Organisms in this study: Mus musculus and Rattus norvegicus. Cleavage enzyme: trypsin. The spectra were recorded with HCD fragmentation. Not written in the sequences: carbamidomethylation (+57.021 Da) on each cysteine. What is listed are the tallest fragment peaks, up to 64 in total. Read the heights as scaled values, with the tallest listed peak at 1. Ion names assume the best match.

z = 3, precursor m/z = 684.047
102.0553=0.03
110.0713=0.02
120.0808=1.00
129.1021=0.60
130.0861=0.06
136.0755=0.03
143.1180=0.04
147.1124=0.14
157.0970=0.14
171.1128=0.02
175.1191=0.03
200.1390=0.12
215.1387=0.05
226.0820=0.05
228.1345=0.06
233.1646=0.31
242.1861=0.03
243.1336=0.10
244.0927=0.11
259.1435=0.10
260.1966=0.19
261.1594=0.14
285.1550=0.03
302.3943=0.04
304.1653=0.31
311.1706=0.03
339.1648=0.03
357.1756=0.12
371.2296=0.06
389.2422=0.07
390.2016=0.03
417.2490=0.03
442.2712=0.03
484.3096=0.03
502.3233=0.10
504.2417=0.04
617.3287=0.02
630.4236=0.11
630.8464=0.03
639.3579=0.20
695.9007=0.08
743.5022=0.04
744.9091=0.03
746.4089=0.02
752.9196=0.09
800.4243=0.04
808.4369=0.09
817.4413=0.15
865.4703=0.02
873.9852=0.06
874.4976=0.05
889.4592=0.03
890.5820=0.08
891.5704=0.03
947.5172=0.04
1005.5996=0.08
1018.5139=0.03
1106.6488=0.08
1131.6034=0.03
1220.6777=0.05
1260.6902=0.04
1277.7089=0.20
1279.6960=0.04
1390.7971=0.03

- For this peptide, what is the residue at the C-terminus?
  The residue is lysine (K).

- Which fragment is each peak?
  147.1124 y1+ +K | 260.1966 y2+ +L | 389.2422 y3+ +E | 502.3233 y4+ +L | 630.4236 y5+ +K | 743.5022 y6+ +I | 1005.5996 y8+ +DF | 1106.6488 y9+ +T | 1220.6777 y10+ +N | 1277.7089 y11+ +G | 639.3579 y11++ | 1390.7971 y12+ +L | 695.9007 y12++ | 752.9196 y13++ +N | 817.4413 y14++ +E | 873.9852 y15++ +L | 947.5172 y16++ +F | 157.0970 b2+ +GV | 304.1653 b3+ +F | 417.2490 b4+ +L | 130.0861 y1-NH3+ | 242.1861 y2-H2O+ | 371.2296 y3-H2O+ | 484.3096 y4-H2O+ | 1260.6902 y11-NH3+ | 630.8464 y11-NH3++ | 808.4369 y14-H2O++ | 865.4703 y15-NH3++ | 129.1021 a2+ | 143.1180 int(LG-CO) | 171.1128 int(LG) | 200.1390 int(NL-CO) | 215.1387 int(LE-CO) | 226.0820 int(EN-H2O) | 228.1345 int(NL) | 233.1646 int(FL-CO) | 243.1336 int(LE) | 244.0927 int(EN) | 261.1594 int(FL) | 285.1550 int(NLG) | 339.1648 int(LEN-H2O) | 357.1756 int(LEN) | 390.2016 int(FLE) | 504.2417 int(FLEN) | 102.0553 E immonium | 120.0808 F immonium | 874.4976 y15++ iso1

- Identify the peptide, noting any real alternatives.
    GVFLENLGNTDFIKLELK	0.99

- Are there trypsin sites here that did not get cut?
  Cleavage did not occur after K14; the total is 1.

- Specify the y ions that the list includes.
  y1, y2, y3, y4, y5, y6, y8, y9, y10, y11, y12, y13, y14, y15 and y16.

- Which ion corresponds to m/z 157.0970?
  You are looking at b2+ at m/z 157.0970, which corresponds to the first 2 residues (GV), charge 1+.

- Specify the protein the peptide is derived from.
  Contactin-associated protein-like 2 (Cntnap2, Q9CPW0, Mus musculus), residues 834 to 851; number of other genes with the same peptide: 1.